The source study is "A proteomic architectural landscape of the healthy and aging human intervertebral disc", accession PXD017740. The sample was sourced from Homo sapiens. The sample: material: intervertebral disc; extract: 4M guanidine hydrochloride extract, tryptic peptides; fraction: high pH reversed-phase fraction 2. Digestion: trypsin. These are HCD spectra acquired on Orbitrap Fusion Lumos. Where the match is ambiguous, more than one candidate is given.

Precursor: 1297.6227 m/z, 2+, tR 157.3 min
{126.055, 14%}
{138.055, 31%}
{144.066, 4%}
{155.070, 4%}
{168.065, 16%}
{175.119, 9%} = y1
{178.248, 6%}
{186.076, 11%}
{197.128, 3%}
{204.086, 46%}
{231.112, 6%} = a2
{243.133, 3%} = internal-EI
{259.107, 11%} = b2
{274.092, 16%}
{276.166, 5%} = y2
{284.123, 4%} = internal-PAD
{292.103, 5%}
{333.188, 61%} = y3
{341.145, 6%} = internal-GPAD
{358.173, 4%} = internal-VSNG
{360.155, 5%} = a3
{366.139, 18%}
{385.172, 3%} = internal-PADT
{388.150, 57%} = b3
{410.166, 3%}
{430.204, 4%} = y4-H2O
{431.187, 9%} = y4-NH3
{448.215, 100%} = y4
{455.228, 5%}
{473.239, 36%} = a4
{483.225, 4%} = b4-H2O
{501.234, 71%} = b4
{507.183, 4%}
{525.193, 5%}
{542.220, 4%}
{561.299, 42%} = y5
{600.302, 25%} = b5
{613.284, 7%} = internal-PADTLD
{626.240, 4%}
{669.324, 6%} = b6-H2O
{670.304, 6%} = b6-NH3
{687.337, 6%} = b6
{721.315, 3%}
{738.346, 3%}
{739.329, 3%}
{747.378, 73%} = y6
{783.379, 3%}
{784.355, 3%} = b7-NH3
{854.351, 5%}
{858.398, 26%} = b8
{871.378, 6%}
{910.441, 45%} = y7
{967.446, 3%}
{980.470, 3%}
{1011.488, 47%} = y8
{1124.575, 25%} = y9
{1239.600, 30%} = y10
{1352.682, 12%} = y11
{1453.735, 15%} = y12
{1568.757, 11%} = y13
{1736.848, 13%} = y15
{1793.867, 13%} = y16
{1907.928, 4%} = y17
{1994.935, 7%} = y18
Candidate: (-17.03)-QFEIVSNGPADTLDLTYWIDGTR
ID confidence: 99%
Modifications: cyclisation to pyroglutamate on the N-terminus
Elemental formula: C117H172N28O39
Monoisotopic mass: 2593.2336 Da
Error: -1.1 ppm
Matched intensity: 78%
Protein: Thrombospondin-2 (THBS2, P35442)
Residues whose order the peaks leave open: Q1-F2, P9-A10